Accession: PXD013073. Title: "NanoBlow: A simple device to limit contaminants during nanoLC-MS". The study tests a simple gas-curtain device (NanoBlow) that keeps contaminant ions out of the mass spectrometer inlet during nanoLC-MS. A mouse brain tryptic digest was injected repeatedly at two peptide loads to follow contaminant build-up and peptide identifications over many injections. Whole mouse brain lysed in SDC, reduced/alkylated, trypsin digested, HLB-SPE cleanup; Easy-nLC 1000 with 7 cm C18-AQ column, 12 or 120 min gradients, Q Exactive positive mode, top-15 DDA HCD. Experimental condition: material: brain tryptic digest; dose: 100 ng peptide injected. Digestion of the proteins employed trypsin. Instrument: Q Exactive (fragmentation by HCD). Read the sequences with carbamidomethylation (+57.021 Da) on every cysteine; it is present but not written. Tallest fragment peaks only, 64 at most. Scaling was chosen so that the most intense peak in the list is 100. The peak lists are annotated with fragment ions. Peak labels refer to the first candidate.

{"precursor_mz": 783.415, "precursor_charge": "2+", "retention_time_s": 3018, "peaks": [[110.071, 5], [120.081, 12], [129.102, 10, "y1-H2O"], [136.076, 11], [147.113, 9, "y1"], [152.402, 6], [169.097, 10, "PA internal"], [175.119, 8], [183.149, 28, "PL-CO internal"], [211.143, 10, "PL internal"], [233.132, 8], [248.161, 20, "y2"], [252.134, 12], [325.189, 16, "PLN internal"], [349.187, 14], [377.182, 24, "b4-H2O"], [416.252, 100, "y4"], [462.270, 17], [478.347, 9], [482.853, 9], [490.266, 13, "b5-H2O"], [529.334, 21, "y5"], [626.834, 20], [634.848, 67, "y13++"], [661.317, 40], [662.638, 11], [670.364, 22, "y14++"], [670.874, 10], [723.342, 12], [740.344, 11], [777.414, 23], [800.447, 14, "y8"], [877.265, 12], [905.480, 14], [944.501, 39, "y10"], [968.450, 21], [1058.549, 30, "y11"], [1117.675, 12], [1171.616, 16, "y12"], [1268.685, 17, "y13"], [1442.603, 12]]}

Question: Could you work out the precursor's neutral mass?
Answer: With 1.00728 as the proton mass, (m/z − 1.00728) × 2 = 1564.815 Da.

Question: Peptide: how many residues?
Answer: The peptide has 16 residues.

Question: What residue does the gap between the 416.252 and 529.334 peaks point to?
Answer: A gap of 113.082 fits leucine or isoleucine (L/I), residue mass 113.084.

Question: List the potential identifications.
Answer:
- EPAPLNGSAAELPATK	0.99

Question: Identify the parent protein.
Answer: Paralemmin-1 (Palm, Q9Z0P4), residues 338 to 353.